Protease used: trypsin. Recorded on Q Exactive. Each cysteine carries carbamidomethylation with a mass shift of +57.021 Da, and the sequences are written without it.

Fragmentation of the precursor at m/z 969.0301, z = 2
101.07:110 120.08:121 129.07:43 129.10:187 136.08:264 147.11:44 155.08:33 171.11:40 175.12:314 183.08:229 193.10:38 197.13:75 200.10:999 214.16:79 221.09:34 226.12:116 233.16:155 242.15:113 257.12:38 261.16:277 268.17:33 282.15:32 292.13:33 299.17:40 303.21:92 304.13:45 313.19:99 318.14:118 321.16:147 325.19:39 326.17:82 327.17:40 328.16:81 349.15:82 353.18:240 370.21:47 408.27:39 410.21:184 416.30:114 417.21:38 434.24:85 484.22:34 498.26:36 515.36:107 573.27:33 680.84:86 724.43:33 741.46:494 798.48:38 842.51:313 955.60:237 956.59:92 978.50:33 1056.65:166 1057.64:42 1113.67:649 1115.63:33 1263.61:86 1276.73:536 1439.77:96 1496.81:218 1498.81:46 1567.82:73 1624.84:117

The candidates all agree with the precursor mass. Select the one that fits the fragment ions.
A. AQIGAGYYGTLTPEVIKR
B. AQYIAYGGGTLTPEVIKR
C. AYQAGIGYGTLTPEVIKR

Choice A, AQIGAGYYGTLTPEVIKR.

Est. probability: 99%
Assigned peaks:
| m/z | ion |
|---|---|
| 175.12 | y1 |
| 303.21 | y2 |
| 416.30 | y3 |
| 515.36 | y4 |
| 741.46 | y6 |
| 842.51 | y7 |
| 955.60 | y8 |
| 1056.65 | y9 |
| 1113.67 | y10 |
| 1276.73 | y11 |
| 1439.77 | y12 |
| 1496.81 | y13 |
| 1567.82 | y14 |
| 1624.84 | y15 |
| 200.10 | b2 |
| 313.19 | b3 |
| 370.21 | b4 |
| 498.26 | b6 |
| 724.43 | y6-NH3 |
| 183.08 | b2-NH3 |
| 353.18 | b4-NH3 |
| 129.07 | internal-GA |
| 171.11 | internal-IG |
| 193.10 | internal-GY-CO |
| 214.16 | internal-QI-CO |
| 221.09 | internal-GY |
| 242.15 | internal-QI |
| 292.13 | internal-AGY |
| 299.17 | internal-QIG |
| 326.17 | internal-PEV |
| 349.15 | internal-GAGY |
| 101.07 | immonium Q |
| 136.08 | immonium Y |